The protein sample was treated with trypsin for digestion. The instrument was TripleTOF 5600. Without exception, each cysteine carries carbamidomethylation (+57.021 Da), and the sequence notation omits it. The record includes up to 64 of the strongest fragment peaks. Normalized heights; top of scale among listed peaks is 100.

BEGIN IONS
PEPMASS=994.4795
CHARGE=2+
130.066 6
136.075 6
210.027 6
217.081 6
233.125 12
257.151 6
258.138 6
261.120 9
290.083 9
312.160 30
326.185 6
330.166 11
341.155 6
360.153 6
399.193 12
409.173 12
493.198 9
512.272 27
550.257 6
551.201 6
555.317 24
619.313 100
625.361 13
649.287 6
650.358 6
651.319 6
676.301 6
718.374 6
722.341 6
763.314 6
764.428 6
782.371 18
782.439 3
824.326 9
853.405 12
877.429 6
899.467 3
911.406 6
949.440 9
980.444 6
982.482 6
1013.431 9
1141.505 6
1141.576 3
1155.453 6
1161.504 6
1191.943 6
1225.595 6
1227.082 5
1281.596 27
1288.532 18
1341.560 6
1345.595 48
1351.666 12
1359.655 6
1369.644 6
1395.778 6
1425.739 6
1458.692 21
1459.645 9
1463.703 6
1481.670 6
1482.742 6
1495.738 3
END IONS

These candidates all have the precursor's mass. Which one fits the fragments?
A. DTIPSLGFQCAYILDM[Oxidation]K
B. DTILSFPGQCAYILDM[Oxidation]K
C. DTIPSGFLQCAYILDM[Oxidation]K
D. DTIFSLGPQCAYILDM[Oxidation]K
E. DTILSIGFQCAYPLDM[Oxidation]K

Candidate E: DTILSIGFQCAYPLDM[Oxidation]K.

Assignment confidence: 99%
Interpreted peaks: 409.173 y3 +DM[Oxidation]K; 619.313 y5 +PL; 782.371 y6 +Y; 853.405 y7 +A; 1013.431 y8 +C; 1141.505 y9 +Q; 1345.595 y11 +GF; 1458.692 y12 +I; 217.081 b2 +DT; 330.166 b3 +I; 1369.644 b12; 555.317 y5-CH4SO; 718.374 y6-CH4SO; 949.440 y8-CH4SO; 1281.596 y11-CH4SO; 877.429 y15-H2O^2; 312.160 b3-H2O; 512.272 b5-H2O; 625.361 b6-H2O; 136.075 Y immonium